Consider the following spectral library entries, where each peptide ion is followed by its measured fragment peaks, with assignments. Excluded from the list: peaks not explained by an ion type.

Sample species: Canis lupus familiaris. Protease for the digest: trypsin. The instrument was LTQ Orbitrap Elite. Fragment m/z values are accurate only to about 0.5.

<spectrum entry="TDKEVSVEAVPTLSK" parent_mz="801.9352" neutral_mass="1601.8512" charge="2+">
<mz_values>472.46 474.26 545.37 573.33 644.44 645.54 694.04 715.52 759.42 844.52 943.55 959.51 1030.62 1040.56 1058.63 1129.59 1258.73</mz_values>
<intensity_values>26.1 17.2 82.5 26.7 25.5 12.8 77.3 32.5 12.4 32.7 24.6 26.0 100.0 12.7 60.2 60.3 30.6</intensity_values>
<ann>"y9++" "b4+" "y5+" "b5+" "y6+" "y6+ M+1" "y13++" "y7+" "b7+" "y8+" "y9+" "b9+" "y10+" "b10-H2O+" "b10+" "y11+" "y12+"</ann>
</spectrum>
Assignment confidence: high

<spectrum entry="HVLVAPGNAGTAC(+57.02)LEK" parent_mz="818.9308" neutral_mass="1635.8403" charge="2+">
<mz_values>237.17 332.21 350.21 421.29 449.35 492.24 520.38 602.32 644.41 859.43 1117.51 1118.58 1188.53 1189.58 1287.55 1400.69 1401.73</mz_values>
<intensity_values>6.0 23.9 3.7 7.3 6.2 7.0 31.5 5.5 6.8 3.9 100.0 18.6 40.2 4.0 23.7 51.1 8.1</intensity_values>
<ann>"b2+" "b3-H2O+" "b3+" "a4+" "b4+" "a5+" "b5+" "y5-H2O+" "y13++" "b9+" "y11+" "y11+ M+1" "y12+" "y12+ M+1" "y13+" "y14+" "y14+ M+1"</ann>
</spectrum>
Assignment confidence: high

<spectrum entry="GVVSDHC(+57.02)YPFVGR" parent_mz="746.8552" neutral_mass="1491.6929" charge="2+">
<mz_values>343.15 518.37 575.38 576.31 595.24 619.35 660.09 668.96 718.59 738.08 890.46 898.49 899.44 918.38 919.35 1035.57 1036.57 1150.54 1237.62 1261.69 1262.64</mz_values>
<intensity_values>13.8 30.4 64.6 13.4 20.4 54.4 10.2 62.7 15.8 100.0 14.5 53.6 30.1 30.6 16.1 31.6 15.5 10.0 10.7 14.6 9.2</intensity_values>
<ann>"b4+" "y8++" "y5+" "y5+ M+1" "b6+" "y10++" "b12++ or y11-H2O++" "y11++" "y12++" "prec-H2O++" "a8+" "y7+" "y7+ M+1" "b8+" "b8+ M+1" "y8+" "y8+ M+1" "y9+" "y10+" "b11+" "b11+ M+1"</ann>
</spectrum>
Assignment confidence: high